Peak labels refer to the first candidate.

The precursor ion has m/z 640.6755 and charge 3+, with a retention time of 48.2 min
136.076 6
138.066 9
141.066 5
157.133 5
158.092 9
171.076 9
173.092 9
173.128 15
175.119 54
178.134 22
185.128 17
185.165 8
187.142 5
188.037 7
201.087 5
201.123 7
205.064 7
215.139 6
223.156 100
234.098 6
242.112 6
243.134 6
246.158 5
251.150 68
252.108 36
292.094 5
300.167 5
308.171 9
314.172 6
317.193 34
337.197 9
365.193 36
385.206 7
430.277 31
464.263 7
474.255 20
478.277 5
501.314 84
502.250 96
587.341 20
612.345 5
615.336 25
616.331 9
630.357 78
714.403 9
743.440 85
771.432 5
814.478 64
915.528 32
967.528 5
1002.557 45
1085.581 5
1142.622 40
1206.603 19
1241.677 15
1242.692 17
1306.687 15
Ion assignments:
int. AL-CO 157.133
y1-NH3+ 158.092
int. TA 173.092
y1+ 175.119
int. AL 185.128
int. EA 201.087
int. GM[Oxidation] 205.064
int. LE-CO 215.139
a2+ 223.156
int. LE 243.134
y2+ 246.158
b2+ 251.150
int. GGH 252.108
int. GM[Oxidation]S 292.094
y3-NH3+ 300.167
b3+ 308.171
int. ALE 314.172
y3+ 317.193
a4+ 337.197
b4+ 365.193
int. ALEA 385.206
y4+ 430.277
a5+ 474.255
y5+ 501.314
b5+ 502.250
a6+ 587.341
y6-H2O+ 612.345
b6+ 615.336
y6+ 630.357
b7+ 714.403
y7+ 743.440
b8+ 771.432
y8+ 814.478
y9+ 915.528
y10+ 1002.557
y12-CH4SO+ 1142.622
y12+ 1206.603
y13-CH4SO+ 1241.677
Leading candidate: HIGGHIVGM[Oxidation]STALEAIAAR (99%)
Calculated mass: 1919.0047 Da
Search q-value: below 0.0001
Precursor neutral mass: 1919.005 Da
Order taken from the database: H1-I2

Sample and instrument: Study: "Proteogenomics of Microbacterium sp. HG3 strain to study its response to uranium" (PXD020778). The sample was sourced from Microbacterium sp. Recorded for this sample: strain: HG3. Proteolysis: trypsin. Instrument used: Q Exactive HF.